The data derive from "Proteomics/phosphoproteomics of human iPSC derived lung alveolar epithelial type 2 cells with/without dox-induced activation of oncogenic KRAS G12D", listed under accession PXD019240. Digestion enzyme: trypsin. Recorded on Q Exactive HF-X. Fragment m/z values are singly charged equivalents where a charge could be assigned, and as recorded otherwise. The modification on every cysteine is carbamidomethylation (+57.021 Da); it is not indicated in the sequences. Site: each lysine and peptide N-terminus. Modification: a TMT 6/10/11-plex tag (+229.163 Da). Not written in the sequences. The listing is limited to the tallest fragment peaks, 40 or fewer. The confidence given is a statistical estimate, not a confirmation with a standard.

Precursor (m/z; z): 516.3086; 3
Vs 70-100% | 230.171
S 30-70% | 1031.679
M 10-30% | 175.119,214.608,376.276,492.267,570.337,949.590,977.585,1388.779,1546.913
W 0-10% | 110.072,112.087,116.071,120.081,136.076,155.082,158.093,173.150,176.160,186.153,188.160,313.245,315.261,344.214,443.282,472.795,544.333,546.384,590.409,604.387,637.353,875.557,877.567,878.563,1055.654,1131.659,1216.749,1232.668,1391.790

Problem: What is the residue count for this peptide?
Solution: The peptide has 9 residues.

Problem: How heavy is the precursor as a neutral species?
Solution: M = (m/z − 1.00728) × 3 = 1545.904 Da.

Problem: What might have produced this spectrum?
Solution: FDQKPGLQR - 98%

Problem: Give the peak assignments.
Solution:
m/z 112.087: immonium R-NH3
m/z 120.081: immonium F
m/z 158.093: y1-NH3
m/z 175.119: y1
m/z 230.171: intact tag
m/z 492.267: b2
m/z 570.337: y5
m/z 949.590: a4
m/z 977.585: b4
m/z 1055.654: y7
m/z 1131.659: b6
m/z 1546.913: p

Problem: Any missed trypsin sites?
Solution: No missed cleavages.

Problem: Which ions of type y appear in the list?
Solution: y1, y5 and y7.

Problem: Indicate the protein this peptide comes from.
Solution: Cingulin-like protein 1 (CGNL1, Q0VF96), residues 360 to 368.